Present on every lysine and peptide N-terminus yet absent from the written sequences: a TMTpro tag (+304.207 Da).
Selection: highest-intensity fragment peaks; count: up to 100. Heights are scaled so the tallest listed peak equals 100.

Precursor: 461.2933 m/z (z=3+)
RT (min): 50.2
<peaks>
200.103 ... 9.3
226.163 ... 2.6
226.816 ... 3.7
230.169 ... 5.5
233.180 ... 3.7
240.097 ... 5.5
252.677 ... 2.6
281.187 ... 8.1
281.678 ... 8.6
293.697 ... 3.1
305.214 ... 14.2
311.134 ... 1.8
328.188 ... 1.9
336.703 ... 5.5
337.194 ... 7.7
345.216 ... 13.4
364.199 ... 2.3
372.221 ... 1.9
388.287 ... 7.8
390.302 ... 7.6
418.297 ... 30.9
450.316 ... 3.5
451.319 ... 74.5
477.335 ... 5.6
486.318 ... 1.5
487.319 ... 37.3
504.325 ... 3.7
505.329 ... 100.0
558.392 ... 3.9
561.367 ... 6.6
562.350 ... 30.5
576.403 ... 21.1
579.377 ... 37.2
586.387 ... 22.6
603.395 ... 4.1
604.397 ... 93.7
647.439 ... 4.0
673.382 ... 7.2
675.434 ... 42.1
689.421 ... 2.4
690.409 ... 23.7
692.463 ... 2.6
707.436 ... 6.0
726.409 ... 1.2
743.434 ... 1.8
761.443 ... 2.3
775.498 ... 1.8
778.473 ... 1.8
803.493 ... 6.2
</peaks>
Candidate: LSVAQQK
Estimated probability: 98%
Modifications: only the fixed ones | Formula: C49[13C]14H110N12[15N]4O17 | Theoretical neutral mass: 1380.8586 Da | Error: -0.4 ppm | Explained intensity: 85% | Source protein: Small ribosomal subunit protein bS18 (rpsR, Q6MPB8) | Protein's organism: Bdellovibrio bacteriovorus
Marked peaks:
- 451.319: y1 +K
- 226.163: y1^2+
- 579.377: y2 +Q
- 707.436: y3 +Q
- 778.473: y4 +A
- 418.297: b1 +L
- 505.329: b2 +S
- 604.397: b3 +V
- 675.434: b4 +A
- 803.493: b5 +Q
- 561.367: y2-H2O
- 562.350: y2-NH3
- 281.678: y2-NH3^2+
- 689.421: y3-H2O
- 690.409: y3-NH3
- 761.443: y4-NH3
- 487.319: b2-H2O
- 586.387: b3-H2O
- 390.302: a1
- 477.335: a2
- 576.403: a3
- 647.439: a4
- 775.498: a5
- 200.103: internal AQ
- 305.214: cleaved tag

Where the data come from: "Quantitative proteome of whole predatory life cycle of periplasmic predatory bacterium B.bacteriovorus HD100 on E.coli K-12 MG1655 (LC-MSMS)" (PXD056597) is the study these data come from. Taxonomy: Bdellovibrio bacteriovorus HD100. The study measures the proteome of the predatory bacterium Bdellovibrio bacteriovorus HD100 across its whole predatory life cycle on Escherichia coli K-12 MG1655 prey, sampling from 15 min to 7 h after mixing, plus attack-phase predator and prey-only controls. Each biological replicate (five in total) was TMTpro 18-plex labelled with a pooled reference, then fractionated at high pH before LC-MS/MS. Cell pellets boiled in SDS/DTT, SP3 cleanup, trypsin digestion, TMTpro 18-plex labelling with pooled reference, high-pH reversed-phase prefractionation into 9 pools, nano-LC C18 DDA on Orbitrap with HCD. Sample details: strain: HD100 and K-12 MG1655; material: cell pellet; genotype: wild type; medium: Ca/HEPES buffer. Cleaved with trypsin. Recorded on Orbitrap Fusion Lumos.